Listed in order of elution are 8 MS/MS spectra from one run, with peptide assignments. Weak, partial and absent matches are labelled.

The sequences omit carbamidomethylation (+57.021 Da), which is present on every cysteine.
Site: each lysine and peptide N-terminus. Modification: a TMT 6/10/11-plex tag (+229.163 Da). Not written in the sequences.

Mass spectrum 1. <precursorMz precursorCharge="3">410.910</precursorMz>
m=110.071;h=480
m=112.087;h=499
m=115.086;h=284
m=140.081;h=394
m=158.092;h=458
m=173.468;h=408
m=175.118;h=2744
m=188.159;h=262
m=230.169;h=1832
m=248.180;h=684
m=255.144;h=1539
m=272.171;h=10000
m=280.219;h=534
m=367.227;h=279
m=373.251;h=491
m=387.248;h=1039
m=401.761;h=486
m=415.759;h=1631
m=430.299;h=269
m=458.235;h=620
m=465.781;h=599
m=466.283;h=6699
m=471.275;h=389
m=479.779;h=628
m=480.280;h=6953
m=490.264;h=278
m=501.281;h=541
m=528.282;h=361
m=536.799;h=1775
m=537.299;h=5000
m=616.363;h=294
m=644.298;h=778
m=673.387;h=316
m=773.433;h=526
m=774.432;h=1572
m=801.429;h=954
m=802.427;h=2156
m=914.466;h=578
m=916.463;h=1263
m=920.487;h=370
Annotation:
* 175.12 = y1
* 272.17 = y2
* 458.24 = y4
* 644.30 = y6
* 387.25 = b3(2+)
* 415.76 = b4(2+)
* 480.28 = b5(2+)
* 158.09 = y1-NH3
* 255.14 = y2-NH3
* 471.28 = b5-H2O(2+)
* 112.09 = immonium R-NH3
* 230.17 = tag ion
First choice: KGEGEPR
Certainty: fairly high, 90%

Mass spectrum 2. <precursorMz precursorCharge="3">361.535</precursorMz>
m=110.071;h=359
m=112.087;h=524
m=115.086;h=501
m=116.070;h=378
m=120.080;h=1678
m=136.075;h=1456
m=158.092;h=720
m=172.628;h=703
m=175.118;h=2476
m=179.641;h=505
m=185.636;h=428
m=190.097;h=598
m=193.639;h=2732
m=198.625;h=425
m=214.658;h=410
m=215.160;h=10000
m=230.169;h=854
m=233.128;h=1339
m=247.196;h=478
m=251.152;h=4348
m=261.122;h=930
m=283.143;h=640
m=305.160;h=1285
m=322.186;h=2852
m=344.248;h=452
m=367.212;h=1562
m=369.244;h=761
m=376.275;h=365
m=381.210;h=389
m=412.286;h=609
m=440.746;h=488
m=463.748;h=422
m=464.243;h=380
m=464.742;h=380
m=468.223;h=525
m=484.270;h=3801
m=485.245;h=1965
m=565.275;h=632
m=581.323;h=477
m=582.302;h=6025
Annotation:
* 175.12 = y1
* 322.19 = y2
* 485.25 = y3
* 582.30 = y4
* 158.09 = y1-NH3
* 305.16 = y2-NH3
* 468.22 = y3-NH3
* 565.28 = y4-NH3
* 283.14 = y4-NH3(2+)
* 112.09 = immonium R-NH3
* 120.08 = immonium F
* 136.08 = immonium Y
* 230.17 = tag ion
First choice: EAAPYFR
Certainty: low, 60%

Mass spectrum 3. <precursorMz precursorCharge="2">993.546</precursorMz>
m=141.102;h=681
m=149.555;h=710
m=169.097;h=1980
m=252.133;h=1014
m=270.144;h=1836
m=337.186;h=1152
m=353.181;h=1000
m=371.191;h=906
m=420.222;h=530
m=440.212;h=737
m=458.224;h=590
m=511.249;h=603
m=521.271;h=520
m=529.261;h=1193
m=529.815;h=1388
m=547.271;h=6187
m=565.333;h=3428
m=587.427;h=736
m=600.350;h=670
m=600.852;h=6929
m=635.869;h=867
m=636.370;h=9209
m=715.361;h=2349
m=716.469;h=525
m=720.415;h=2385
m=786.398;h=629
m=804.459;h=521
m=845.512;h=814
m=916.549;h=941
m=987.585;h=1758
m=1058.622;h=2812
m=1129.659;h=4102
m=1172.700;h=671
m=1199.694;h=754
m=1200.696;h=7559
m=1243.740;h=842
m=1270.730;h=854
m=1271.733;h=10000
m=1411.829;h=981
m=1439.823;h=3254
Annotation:
* 547.27 = y6
* 715.36 = y8
* 786.40 = y9
* 587.43 = b1
* 716.47 = b2
* 845.51 = b3
* 916.55 = b4
* 987.59 = b5
* 1058.62 = b6
* 1129.66 = b7
* 1200.70 = b8
* 600.85 = b8(2+)
* 1271.73 = b9
* 636.37 = b9(2+)
* 1439.82 = b11
* 720.42 = b11(2+)
* 804.46 = b13(2+)
* 529.26 = y6-H2O
* 1172.70 = a8
* 1243.74 = a9
* 1411.83 = a11
* 141.10 = int(AP-CO)
* 169.10 = int(AP)
* 252.13 = int(PAT-H2O)
* 270.14 = int(PAT)
* 337.19 = int(APAP)
* 371.19 = int(PATT)
* 458.22 = int(PATTS)
First choice: KEEAAAAAAPAPATTSA
Certainty: high, 99%

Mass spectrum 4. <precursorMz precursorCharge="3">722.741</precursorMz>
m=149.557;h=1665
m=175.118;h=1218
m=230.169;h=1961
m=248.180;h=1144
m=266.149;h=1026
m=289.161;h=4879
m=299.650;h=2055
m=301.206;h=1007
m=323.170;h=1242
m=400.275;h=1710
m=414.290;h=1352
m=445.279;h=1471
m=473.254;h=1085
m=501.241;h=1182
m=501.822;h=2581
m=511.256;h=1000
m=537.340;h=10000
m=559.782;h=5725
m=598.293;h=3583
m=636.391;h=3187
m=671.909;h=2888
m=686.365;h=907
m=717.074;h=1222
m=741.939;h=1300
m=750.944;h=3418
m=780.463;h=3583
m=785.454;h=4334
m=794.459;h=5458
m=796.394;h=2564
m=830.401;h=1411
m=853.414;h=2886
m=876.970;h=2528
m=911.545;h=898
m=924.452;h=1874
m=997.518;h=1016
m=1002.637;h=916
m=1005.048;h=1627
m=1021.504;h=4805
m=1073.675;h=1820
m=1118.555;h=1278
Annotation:
* 175.12 = y1
* 876.97 = y15(2+)
* 301.21 = b1
* 414.29 = b2
* 911.55 = b7
* 997.52 = y8-NH3
* 717.07 = prec-NH3(3+)
* 230.17 = tag ion
First choice: ALPLSAEQLAQQNELRR
Certainty: medium, 65%

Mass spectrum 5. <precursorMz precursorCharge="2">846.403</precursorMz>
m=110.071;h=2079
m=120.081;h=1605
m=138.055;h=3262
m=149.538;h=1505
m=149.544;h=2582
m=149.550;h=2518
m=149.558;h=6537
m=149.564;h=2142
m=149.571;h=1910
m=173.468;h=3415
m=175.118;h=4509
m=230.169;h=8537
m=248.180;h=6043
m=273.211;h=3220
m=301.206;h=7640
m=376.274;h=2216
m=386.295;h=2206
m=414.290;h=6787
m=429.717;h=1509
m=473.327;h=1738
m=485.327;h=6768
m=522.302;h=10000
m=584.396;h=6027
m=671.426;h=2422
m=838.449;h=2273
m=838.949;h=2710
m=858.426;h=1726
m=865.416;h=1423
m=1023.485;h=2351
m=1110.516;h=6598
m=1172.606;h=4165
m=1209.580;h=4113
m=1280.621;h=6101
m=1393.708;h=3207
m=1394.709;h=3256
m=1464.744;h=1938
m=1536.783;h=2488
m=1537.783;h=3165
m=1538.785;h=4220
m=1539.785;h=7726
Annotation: no ion series assigned
First choice: no reliable match

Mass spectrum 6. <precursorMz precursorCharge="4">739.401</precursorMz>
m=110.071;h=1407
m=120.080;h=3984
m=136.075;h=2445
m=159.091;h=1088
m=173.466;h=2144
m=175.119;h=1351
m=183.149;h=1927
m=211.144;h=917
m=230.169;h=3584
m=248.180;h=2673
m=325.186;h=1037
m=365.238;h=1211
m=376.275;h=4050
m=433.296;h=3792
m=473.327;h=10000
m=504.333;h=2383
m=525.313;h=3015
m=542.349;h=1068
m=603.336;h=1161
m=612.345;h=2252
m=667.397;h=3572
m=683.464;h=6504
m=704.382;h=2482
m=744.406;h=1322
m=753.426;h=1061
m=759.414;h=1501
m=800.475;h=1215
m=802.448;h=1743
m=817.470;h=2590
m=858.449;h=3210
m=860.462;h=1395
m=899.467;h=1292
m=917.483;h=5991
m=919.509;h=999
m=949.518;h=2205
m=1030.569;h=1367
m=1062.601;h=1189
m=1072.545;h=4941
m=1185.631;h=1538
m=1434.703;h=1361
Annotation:
* 376.28 = y1
* 473.33 = y2
* 683.46 = y4
* 603.34 = b3
* 704.38 = b4
* 817.47 = b5
* 1434.70 = b11
* 325.19 = int(QPV)
* 230.17 = tag ion
First choice: EMLTLTSGDEQPVQGLEDVPLPK
Certainty: fairly high, 90%

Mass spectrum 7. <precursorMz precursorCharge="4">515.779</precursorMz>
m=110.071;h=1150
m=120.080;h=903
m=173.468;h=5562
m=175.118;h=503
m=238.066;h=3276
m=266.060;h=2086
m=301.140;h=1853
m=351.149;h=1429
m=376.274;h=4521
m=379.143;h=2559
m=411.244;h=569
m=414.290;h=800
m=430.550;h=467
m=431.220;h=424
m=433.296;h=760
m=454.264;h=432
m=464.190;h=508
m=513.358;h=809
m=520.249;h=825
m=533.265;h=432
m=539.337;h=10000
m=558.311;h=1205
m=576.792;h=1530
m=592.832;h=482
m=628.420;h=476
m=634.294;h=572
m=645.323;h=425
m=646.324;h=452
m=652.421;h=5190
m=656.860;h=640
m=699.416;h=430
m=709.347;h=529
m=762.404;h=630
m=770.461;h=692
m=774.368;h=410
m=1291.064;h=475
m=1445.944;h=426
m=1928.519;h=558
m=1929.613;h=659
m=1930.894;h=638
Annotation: no ion series assigned
First choice: none found

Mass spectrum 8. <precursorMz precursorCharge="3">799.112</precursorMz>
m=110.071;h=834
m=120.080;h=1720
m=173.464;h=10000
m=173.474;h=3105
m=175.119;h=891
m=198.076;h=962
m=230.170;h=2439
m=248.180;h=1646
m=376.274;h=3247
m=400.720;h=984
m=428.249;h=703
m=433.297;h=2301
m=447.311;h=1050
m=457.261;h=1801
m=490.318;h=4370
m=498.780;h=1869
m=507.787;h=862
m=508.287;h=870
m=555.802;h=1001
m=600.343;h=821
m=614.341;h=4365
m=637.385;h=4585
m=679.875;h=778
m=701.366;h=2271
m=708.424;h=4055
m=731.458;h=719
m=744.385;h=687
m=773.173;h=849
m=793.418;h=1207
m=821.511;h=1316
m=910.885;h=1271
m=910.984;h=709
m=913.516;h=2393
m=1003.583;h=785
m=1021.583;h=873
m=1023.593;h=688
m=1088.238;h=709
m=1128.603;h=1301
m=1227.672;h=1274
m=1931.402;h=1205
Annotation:
* 376.27 = y1
* 433.30 = y2
* 490.32 = y3
* 637.39 = y4
* 708.42 = y5
* 821.51 = y6
* 1021.58 = y8
* 701.37 = b4
* 913.52 = b6
* 1128.60 = b8
* 1227.67 = b9
* 1003.58 = y8-H2O
* 428.25 = int(VLTN)
* 120.08 = immonium F
* 230.17 = tag ion
First choice: EDVQVLTNVFEALAFGGK
Certainty: high, 99%

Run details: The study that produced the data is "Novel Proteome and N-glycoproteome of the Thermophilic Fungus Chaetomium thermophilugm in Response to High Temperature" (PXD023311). Sample origin: Thermochaetoides thermophila. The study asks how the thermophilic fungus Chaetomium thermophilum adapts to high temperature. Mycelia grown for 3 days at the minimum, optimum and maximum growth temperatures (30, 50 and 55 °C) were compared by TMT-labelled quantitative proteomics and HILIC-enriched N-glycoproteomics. Conditions of this sample: strain: CGMCC 3.17990; material: mycelium; medium: CCM medium; time: 3 days growth; temperature: 30, 50 and 55 °C mixed in one TMT set; fraction: 12. The peptides result from digestion with trypsin. Instrument: Q Exactive Plus (fragmentation by HCD).